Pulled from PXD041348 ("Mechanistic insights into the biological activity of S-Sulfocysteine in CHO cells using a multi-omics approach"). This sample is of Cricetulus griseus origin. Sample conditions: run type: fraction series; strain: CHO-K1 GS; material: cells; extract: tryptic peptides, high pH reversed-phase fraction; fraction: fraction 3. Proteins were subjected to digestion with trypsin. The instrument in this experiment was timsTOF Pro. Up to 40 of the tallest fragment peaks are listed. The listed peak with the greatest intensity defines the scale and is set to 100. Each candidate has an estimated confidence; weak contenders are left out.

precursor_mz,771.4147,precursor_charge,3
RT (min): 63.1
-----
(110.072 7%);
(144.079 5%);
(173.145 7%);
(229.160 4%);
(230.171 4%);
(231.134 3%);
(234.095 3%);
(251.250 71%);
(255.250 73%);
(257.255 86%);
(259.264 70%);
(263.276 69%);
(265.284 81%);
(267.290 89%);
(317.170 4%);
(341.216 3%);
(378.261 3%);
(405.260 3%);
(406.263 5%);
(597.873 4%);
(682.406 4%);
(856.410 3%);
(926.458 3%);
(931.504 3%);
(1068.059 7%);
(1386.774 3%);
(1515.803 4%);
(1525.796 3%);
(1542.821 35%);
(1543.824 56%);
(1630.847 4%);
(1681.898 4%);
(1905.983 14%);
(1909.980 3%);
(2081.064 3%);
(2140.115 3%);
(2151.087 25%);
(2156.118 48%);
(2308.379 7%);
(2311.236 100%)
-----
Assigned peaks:
mz,ion
682.406,y4
1681.898,y9
406.263,b1 +(+304.21)-T
1386.774,b6
1515.803,b7 +E
1630.847,b8 +D
378.261,a1
Top hit: (+304.21)-TPQC(+57.02)YK(+304.21)EDGSSK(+304.21) (90%)
Modifications: a TMTpro tag on the N-terminus, carbamidomethylation on C4, a TMTpro tag on K6 and a TMTpro tag on K12
Formula: C81[13C]21H165N19[15N]6O32S
Share of listed intensity explained: 3%
Bond coverage: 5 of 11
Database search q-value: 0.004
Protein match: E3 ubiquitin-protein transferase MAEA (Maea, A0A8C2LAA9)
Species: Cricetulus griseus
Neutral mass: 2311.222 Da
Residues the ladder does not order: P2-Q3, C4-K6, G9-K12